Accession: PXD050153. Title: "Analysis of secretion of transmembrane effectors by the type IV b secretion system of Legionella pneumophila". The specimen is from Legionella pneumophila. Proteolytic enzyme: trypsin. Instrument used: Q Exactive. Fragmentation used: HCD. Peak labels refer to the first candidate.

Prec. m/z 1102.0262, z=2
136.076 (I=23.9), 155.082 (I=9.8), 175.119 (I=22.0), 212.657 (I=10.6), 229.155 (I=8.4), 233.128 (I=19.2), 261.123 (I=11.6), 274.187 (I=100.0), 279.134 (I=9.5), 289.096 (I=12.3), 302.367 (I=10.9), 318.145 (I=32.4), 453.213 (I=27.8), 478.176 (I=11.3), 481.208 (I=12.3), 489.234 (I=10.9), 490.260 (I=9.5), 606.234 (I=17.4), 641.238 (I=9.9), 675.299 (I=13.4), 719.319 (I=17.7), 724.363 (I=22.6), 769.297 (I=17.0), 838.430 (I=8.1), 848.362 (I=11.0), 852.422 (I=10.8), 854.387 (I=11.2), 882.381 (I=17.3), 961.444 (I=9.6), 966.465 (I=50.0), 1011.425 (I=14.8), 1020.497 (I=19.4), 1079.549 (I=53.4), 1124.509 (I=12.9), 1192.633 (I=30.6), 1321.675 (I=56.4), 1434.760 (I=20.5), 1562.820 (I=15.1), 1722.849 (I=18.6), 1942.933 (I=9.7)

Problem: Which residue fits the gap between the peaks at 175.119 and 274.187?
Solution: The residue mass of valine (V) is 99.068, which matches the gap of 99.068.

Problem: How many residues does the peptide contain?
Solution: 18 amino acid residues.

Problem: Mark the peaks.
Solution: 175.119 (y1); 274.187 (y2); 490.260 (y4); 724.363 (y6); 852.422 (y7); 966.465 (y8); 1079.549 (y9); 1192.633 (y10); 1321.675 (y11); 1434.760 (y12); 1562.820 (y13); 1722.849 (y14); 1942.933 (y16); 1020.497 (y17²⁺); 261.123 (b2); 318.145 (b3); 481.208 (b4); 641.238 (b5); 769.297 (b6); 882.381 (b7); 1011.425 (b8); 1124.509 (b9); 233.128 (a2); 453.213 (a4); 854.387 (a7); 155.082 (internal PG); 289.096 (internal C[+57.0215]Q); 478.176 (internal PGYC[+57.0215]); 606.234 (internal PGYC[+57.0215]Q); 719.319 (internal PGYC[+57.0215]QI); 136.076 (immonium Y)

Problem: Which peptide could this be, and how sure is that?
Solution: YPGYC[+57.0215]QIEIINQSFTDVR 0.99